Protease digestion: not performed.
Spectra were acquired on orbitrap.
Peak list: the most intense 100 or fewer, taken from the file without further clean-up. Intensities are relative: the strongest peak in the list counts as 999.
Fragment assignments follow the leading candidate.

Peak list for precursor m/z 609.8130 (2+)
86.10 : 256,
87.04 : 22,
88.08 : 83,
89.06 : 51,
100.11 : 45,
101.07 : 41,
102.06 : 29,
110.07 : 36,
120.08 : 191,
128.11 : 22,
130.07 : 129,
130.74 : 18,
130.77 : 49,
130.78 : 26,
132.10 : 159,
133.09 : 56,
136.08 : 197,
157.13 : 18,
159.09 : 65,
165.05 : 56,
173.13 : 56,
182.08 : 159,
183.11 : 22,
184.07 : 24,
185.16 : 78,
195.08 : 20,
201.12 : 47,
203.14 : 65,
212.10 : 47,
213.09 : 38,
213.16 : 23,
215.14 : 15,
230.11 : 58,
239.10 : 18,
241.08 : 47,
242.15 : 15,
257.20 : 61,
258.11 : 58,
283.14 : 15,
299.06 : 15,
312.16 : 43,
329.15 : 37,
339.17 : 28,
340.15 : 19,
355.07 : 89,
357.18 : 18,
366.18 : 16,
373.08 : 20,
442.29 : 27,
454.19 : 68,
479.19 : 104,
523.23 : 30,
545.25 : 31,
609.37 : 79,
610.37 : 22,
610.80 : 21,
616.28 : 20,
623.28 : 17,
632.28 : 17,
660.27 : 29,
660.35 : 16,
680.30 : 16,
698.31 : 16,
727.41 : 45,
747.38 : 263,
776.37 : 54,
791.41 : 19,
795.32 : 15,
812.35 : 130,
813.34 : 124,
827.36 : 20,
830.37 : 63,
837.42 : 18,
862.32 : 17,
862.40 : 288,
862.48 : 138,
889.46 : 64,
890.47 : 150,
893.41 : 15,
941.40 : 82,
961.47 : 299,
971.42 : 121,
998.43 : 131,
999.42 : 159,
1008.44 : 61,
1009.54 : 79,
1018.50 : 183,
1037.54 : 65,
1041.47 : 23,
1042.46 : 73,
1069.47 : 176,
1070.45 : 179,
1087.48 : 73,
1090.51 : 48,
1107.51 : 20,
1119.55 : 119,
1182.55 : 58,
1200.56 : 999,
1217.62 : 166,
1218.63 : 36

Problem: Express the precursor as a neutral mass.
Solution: 1217.611 Da. Working: subtract the proton mass 1.00728 from the m/z, then multiply by 2.

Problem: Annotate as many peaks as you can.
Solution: 86.10 imm. L/I, 101.07 imm. Q, 102.06 imm. E, 120.08 imm. F, 136.08 imm. Y, 173.13 a2, 182.08 y1, 183.11 b2-H2O, 201.12 b2, 312.16 b3-H2O, 329.15 y2, 727.41 b6, 776.37 y5, 862.48 a7, 889.46 y6, 890.47 b7, 1009.54 a8, 1018.50 y7, 1037.54 b8, 1119.55 y8

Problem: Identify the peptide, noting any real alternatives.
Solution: VTEIRQYFY - confident, 99%
Probably mixed in: QEVDSRDWAL/2 at m/z 609.79, with 132.10 y1, 203.14 y2, 258.11 b2, 357.18 b3, 660.35 y5, 747.38 y6, 862.40 y7, 961.47 y8, 1087.48 b9, 1090.51 y9